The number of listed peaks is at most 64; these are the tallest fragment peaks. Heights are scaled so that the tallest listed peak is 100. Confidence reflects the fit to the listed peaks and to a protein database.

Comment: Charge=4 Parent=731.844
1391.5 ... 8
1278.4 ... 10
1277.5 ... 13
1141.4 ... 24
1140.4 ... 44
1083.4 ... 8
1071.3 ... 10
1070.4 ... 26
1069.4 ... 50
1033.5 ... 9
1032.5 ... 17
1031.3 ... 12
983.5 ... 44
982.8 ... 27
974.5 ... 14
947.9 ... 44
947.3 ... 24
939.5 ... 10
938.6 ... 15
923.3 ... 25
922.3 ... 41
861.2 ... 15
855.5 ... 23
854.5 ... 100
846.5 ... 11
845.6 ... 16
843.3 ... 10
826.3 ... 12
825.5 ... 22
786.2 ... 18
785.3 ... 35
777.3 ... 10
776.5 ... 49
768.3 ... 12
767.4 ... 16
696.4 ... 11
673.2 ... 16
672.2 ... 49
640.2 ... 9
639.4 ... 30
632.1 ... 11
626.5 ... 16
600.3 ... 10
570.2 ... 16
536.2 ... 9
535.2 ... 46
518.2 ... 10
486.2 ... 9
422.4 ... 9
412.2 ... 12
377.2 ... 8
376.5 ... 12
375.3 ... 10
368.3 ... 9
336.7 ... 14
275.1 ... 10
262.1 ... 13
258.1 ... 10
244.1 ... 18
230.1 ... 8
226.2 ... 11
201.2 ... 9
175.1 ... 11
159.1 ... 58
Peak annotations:
175.1  y1 +R
262.1  y2 +S
375.3  y3 +I
535.2  y4 +C[Carbamidomethyl]
672.2  y5 +H
336.7  y5^2
785.3  y6 +L
922.3  y7 +H
1069.4  y8 +F
1140.4  y9 +A
1277.5  y10 +H
639.4  y10^2
1391.5  y11 +N
696.4  y11^2
776.5  y12^2 +C[Carbamidomethyl]
854.5  y14^2 +GV
947.3  y15^2 +W
632.1  y15^3
982.8  y16^2 +A
1032.5  y17^2 +V
1083.4  y18^2 +T
486.2  b4
600.3  b5 +N
861.2  b7 +C[Carbamidomethyl]T
1031.3  b9 +VA
843.3  b7-H2O
244.1  y2-H2O or b4^2
518.2  y4-NH3 or y12^3
767.4  b13^2 or y12-H2O^2
159.1  imm. W
536.2  y4+i
673.2  y5+i
786.2  y6+i
923.3  y7+i
1141.4  y9+i
1278.4  y10+i
First choice: IDKENC[Carbamidomethyl]TVAWGVC[Carbamidomethyl]NHAFHLHC[Carbamidomethyl]ISR
Match confidence: 0.99
Runners-up: none found
Modified residues: carbamidomethylation on C6, carbamidomethylation on C13 and carbamidomethylation on C21
Observed mass: 2923.347 Da

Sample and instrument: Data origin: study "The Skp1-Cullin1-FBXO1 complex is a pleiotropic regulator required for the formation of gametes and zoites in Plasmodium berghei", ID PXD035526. The biological source of the sample is Plasmodium berghei anka. The sample: strain: ANKA; extract: anti-HA co-immunoprecipitation. Fragment tolerance: 0.5 m/z.